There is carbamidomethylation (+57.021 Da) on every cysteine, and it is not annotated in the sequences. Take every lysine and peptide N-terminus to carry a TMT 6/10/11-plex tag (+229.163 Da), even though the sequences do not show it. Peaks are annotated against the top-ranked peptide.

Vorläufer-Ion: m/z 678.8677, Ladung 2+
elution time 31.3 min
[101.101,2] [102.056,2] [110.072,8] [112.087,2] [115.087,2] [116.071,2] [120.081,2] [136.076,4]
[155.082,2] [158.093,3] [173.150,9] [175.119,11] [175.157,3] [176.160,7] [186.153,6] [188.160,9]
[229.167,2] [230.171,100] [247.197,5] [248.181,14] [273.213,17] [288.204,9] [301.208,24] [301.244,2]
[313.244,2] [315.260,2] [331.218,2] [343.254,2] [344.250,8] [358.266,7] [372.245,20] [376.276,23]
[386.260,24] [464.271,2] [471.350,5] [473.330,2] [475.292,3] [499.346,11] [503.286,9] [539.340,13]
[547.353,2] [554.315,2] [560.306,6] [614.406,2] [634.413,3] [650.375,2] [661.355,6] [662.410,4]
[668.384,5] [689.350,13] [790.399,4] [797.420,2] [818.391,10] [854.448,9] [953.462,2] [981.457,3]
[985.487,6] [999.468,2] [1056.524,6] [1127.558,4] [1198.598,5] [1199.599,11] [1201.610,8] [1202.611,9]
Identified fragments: {"376.276": "y1+", "539.340": "y2+", "668.384": "y3+", "797.420": "y4+", "854.448": "y5+", "985.487": "y6+", "1056.524": "y7+", "301.208": "b1+", "372.245": "b2+", "503.286": "b3+", "560.306": "b4+", "689.350": "b5+", "818.391": "b6+", "981.457": "b7+", "358.266": "y1-H2O+", "650.375": "y3-H2O+", "273.213": "a1+", "344.250": "a2+", "475.292": "a3+", "661.355": "a5+", "790.399": "a6+", "953.462": "a7+", "102.056": "E immonium", "136.076": "Y immonium", "230.171": "tag ion"}
Likeliest peptide: AAMGEEYK 99%
Chemical formula: C54[13C]8H99N11[15N]2O18S
Error: +3.5 ppm
Share of listed intensity explained: 60%
Bonds covered: 7 of 7
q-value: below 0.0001
Species: Mus musculus
Neutral mass: 1355.721 Da
Residues whose order the peaks leave open: none

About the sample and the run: Sample species: Mus musculus. The sample: material: skeletal muscle. Protein cleavage by trypsin. Mass spectrometer used: Q Exactive HF.